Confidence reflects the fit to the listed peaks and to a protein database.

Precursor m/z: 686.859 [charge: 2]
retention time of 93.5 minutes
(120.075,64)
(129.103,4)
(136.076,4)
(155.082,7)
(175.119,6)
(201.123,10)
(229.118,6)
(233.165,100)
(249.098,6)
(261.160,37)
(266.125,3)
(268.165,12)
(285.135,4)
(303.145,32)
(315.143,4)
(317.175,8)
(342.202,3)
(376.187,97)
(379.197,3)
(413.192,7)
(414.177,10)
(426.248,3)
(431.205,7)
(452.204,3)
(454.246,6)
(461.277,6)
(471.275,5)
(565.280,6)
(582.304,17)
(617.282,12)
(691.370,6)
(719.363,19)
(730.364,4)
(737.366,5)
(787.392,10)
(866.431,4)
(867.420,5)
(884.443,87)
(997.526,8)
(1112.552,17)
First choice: FIDLPGLWQHF [99%]
Modifications: none
Molecular formula: C69H93N15O15
Bond coverage: 8 of 10
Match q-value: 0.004
Species: Candidatus Methylomirabilis
Precursor neutral mass: 1371.703 Da
Peptide ends: one end was not made by the enzyme
Peak identities:
PG internal 155.08
ID-CO internal 201.12
ID internal 229.12
a2 233.17
b2 261.16
QH internal 266.13
LPG internal 268.17
y2-H2O 285.14
y2 303.15
WQ internal 315.14
IDL internal 342.20
b3 376.19
y3-H2O 413.19
y3-NH3 414.18
y3 431.21
WQH internal 452.20
PGLW internal 454.25
PGLWQ internal 582.30
y4 617.28
PGLWQH internal 719.36
y5 730.36
y6 787.39
y7-NH3 867.42
y7 884.44
y8 997.53
y9 1112.55

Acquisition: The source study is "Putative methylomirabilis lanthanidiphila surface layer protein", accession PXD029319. Sample species: Candidatus Methylomirabilis lanthanidiphila. Sample conditions: material: enriched S-layer patches from bioreactor enrichment culture; medium: nitrite mineral medium with methane; extract: S-layer enrichment (SDS boiling, ultracentrifugation). Protease used: trypsin. Measurements were performed with Q Exactive as the instrument.